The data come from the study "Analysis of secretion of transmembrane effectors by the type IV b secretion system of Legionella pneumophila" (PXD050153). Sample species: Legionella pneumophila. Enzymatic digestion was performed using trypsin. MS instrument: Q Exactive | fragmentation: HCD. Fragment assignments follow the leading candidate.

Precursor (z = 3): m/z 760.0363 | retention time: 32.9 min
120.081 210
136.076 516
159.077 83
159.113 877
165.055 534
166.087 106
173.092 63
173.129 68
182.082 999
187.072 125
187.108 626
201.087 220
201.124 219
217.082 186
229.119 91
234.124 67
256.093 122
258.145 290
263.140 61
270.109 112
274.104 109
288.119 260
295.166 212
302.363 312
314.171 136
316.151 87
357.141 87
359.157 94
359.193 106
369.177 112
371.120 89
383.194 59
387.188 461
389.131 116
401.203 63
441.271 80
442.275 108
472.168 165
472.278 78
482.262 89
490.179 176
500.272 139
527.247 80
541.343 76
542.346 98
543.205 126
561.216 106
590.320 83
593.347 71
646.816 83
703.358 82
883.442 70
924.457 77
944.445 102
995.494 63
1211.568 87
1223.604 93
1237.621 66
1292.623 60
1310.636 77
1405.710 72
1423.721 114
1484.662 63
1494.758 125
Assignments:
136.076 → imm. Y
159.077 → internal SA
159.113 → a2
173.092 → internal AT
173.129 → internal IS-CO
182.082 → y1
187.072 → internal DA
187.108 → b2
201.087 → internal AE
201.124 → internal IS
217.082 → internal TD
229.119 → internal DI
256.093 → internal DAS-H2O
258.145 → b3
270.109 → internal ATD-H2O
274.104 → internal DAS
288.119 → internal ATD
295.166 → y2
314.171 → internal AEI
316.151 → internal SDI
359.157 → internal ATDA
359.193 → a4
369.177 → b4-H2O
387.188 → b4
389.131 → internal DASD
401.203 → internal AEIS
472.278 → a5
482.262 → b5-H2O
500.272 → b5
646.816 → b13-H2O++
703.358 → b14-H2O++
1223.604 → b12
1292.623 → b13-H2O
1310.636 → b13
1405.710 → b14-H2O
1423.721 → b14
1494.758 → b15
Suggested sequence: SVAEISAVNHQSSLATDASDIY
Est. probability: 90%
Close rivals: n/a
Share of listed intensity explained: 70% | Cleavages seen: 10 of 21 | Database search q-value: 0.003 | Observed mass: 2277.087 Da | Cleavage: one end was not made by the enzyme | Order not shown by the fragments: S1-V2, S6-S12, T16-D20